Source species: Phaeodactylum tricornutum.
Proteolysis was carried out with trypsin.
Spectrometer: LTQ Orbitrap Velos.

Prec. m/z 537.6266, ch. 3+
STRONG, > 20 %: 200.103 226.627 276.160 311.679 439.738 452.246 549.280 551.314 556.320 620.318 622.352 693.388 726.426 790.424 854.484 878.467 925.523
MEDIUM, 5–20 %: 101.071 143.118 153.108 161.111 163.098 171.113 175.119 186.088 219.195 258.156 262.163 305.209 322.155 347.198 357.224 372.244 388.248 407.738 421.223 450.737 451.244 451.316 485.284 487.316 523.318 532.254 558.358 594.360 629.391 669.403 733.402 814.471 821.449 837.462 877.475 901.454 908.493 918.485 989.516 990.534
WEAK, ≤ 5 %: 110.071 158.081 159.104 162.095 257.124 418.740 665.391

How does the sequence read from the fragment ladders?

The 3+ precursor at m/z 537.6266 corresponds to a neutral mass of 1609.858 Da.

y ladder (C-terminus first), start = water + proton (19.018):
y1 175.119: +156.101 = R
y2 322.155: +147.036 = M(+15.99)
y3 421.223: +99.068 = V
y4 549.280: +128.057 = Q
y5 620.318: +71.038 = A
y6 733.402: +113.084 = L/I
y7 790.424: +57.022 = G
y8 918.485: +128.061 = Q
y9 989.516: +71.031 = A
Step from the final y ion to the whole peptide (MH+): 621.35 = a gap, left open

b ladder (N-terminus first), start = proton (1.007):
b1 452.246: +451.239 = M(+15.99) with the terminal +304.21
b2 551.314: +99.068 = V
b3 622.352: +71.038 = A
b4 693.388: +71.036 = A
b5 821.449: +128.061 = Q
b6 878.467: +57.018 = G

Answer: the peptide is [+304.2054]-M[+15.9949]VAAQGLAQVM[+15.9949]R, with calculated mass 1609.859 Da. Caveat: nothing in these steps tells L from I.

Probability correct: 99%
Fragment annotation: 101.071 Q immonium | 143.118 int. VA-CO | 171.113 int. VA | 175.119 y1 | 186.088 int. QG | 200.103 int. AQ | 257.124 int. AQG | 258.156 y2-CH4SO | 322.155 y2 | 357.224 y3-CH4SO | 421.223 y3 | 452.246 b1 | 485.284 y4-CH4SO | 487.316 b2-CH4SO | 523.318 a2 | 532.254 y4-NH3 | 549.280 y4 | 551.314 b2 | 556.320 y5-CH4SO | 558.358 b3-CH4SO | 594.360 a3 | 620.318 y5 | 622.352 b3 | 629.391 b4-CH4SO | 665.391 a4 | 669.403 y6-CH4SO | 693.388 b4 | 726.426 y7-CH4SO | 733.402 y6 | 790.424 y7 | 814.471 b6-CH4SO | 821.449 b5 | 854.484 y8-CH4SO | 878.467 b6 | 901.454 y8-NH3 | 918.485 y8 | 925.523 y9-CH4SO | 989.516 y9